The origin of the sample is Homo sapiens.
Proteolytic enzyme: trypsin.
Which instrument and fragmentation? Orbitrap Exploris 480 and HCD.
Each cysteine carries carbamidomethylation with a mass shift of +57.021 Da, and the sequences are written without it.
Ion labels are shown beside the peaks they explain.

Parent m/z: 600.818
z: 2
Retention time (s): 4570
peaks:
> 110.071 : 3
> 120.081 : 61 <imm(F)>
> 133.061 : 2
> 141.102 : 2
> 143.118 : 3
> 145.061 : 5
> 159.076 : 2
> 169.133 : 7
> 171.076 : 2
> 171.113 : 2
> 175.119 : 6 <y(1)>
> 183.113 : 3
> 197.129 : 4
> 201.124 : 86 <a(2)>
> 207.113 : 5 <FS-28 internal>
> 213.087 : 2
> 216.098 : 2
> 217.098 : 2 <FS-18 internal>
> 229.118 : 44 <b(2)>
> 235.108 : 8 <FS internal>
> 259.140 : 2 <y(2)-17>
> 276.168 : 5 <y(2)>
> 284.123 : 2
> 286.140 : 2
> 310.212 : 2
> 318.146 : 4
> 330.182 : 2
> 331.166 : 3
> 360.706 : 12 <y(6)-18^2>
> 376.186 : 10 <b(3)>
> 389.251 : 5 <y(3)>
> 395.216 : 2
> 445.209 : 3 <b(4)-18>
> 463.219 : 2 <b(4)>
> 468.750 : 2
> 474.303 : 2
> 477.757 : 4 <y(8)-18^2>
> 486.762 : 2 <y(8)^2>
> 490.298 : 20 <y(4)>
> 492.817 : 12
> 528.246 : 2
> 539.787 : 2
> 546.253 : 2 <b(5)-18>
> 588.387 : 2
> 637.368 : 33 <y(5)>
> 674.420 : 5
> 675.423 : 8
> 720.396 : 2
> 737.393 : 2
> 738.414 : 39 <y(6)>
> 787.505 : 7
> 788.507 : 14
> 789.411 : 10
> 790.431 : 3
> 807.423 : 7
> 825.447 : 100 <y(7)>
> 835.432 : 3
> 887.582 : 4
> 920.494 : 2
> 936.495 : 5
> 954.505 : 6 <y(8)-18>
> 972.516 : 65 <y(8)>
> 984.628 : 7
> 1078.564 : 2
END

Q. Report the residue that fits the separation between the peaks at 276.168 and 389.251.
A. It works out to 113.083, which fits leucine or isoleucine (L/I) (residue mass 113.084).

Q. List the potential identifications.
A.
1. DLFSTFTITR (very high)
Probable co-eluting peptide: SGAPVLSLLSVR [z=2] - b(2) 145.061, b(3) 216.098, y(4) 474.303, y(6) 674.420, y(7) 787.505